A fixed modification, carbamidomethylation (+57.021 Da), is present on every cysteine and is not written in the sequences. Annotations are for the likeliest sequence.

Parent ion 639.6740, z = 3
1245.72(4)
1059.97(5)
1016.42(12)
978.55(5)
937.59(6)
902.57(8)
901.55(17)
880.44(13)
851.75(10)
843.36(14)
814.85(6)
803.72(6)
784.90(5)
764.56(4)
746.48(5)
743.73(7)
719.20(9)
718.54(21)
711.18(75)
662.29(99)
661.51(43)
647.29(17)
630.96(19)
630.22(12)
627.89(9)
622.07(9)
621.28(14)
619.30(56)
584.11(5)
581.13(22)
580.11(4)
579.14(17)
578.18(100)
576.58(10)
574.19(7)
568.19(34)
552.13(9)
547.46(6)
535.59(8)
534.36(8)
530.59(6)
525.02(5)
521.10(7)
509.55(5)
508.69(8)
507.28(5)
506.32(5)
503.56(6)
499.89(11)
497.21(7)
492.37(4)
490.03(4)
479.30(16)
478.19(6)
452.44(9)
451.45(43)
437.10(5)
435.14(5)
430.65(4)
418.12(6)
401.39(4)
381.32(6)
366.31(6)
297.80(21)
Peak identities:
ion	m/z
y6^2	297.80
b9^2	430.65
y9^2	451.45
b6-H2O or y5-H2O	479.30
b10-H2O^2	499.89
y16-H3PO4^3 or y15^3	535.59
y16^3	568.19
y11^2	578.18
y12^2	661.51
b13^2 or b14-H3PO4^2	662.29
y13^2 or b14^2	711.18
y14-H3PO4^2	718.54
y16^2	851.75
y17^2	880.44
y9	901.55
y9+i	902.57
b10	1016.42
Best hit: GTGPALVS[Phospho]PRPPLPPGAPR 0.98
Modified residues: phosphorylation on S8; Calculated monoisotopic mass: 1916.0033 Da; Explained intensity: 57%; Bonds covered: 7 of 18; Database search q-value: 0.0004; Measured neutral mass: 1916.000 Da; Order taken from the database: G1-T2, P4-V7, P11-L13, P14-R19

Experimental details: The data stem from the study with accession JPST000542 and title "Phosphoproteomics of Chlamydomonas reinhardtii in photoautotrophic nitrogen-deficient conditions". Experimental condition: organism: Chlamydomonas reinhardtii; material: cells; genotype: wild type; medium: photoautotrophic, nitrogen-deficient, air with 5% CO2. Protease used: trypsin. Spectrometer: LTQ Orbitrap. The fragment scans are low resolution (about ±0.5 m/z).